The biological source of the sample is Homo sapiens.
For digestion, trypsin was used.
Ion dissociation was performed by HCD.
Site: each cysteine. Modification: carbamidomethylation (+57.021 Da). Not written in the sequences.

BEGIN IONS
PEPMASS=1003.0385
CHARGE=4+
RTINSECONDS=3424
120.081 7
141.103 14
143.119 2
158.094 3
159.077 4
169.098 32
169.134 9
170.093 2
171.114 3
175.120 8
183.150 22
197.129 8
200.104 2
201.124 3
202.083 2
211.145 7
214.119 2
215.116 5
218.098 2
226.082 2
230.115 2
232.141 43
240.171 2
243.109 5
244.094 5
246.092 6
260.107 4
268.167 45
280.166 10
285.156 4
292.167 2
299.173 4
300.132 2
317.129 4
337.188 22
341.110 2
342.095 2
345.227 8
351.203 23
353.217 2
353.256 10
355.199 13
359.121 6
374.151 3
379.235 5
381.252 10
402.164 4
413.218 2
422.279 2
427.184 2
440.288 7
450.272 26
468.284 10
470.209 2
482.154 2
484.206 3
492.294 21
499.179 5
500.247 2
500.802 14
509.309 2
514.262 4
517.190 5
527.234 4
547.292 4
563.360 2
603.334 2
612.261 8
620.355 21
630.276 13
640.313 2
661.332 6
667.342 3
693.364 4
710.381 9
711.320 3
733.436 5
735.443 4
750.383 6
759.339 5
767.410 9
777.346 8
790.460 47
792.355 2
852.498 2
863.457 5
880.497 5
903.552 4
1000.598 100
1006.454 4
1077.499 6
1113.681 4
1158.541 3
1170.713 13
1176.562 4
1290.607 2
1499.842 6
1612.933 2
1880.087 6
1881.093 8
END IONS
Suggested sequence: SAQDDIFTQAVNMAGLPAVSIPVALSNQGLPIGLQFIGR
Posterior probability: 0.99
Calculated monoisotopic mass: 4008.1143 Da | Intensity explained: 76% | Source protein: Glutamyl-tRNA(Gln) amidotransferase subunit A, mitochondrial (QRSL1, Q9H0R6) | Species: Homo sapiens | Observed mass: 4008.125 Da | Order taken from the database: S1-A2, Q3-D4, T8-Q9, M13-I21, P22-A24, S26-Q28
Marked peaks:
120.081  imm F
141.103  internal-PA-28
143.119  internal-AV-28
158.094  y1-17
159.077  b2
169.098  internal-PA
169.134  internal-PV-28
171.114  internal-AV
175.120  y1
183.150  internal-LP-28
197.129  internal-PV
200.104  internal-AQ
201.124  internal-SI
202.083  internal-SN
211.145  internal-LP
214.119  internal-VN
215.116  y2-17
218.098  internal-NM-28
230.115  internal-TQ
232.141  y2
243.109  internal-NQ
244.094  internal-QD
246.092  internal-NM
260.107  internal-MAG
268.167  internal-GLP
285.156  internal-AVN
299.173  internal-QAV
300.132  internal-NQG
317.129  internal-NMA
345.227  y3
355.199  internal-PAVS
359.121  internal-QDD
374.151  internal-NMAG
381.252  internal-LPAV
402.164  b4
413.218  internal-QAVN
468.284  internal-PAVSI
492.294  y4
499.179  b5-18
500.802  y9^2
509.309  internal-PIGLQ
517.190  b5
603.334  y5-17
612.261  b6-18
620.355  y5
630.276  b6
733.436  y6
759.339  b7-18
777.346  b7
790.460  y7
903.552  y8
1000.598  y9
1006.454  b9
1077.499  b10
1113.681  y10
1158.541  b11-18
1170.713  y11
1176.562  b11
1290.607  b12
1499.842  y14
1612.933  y15
1880.087  y18
1881.093  y18 13C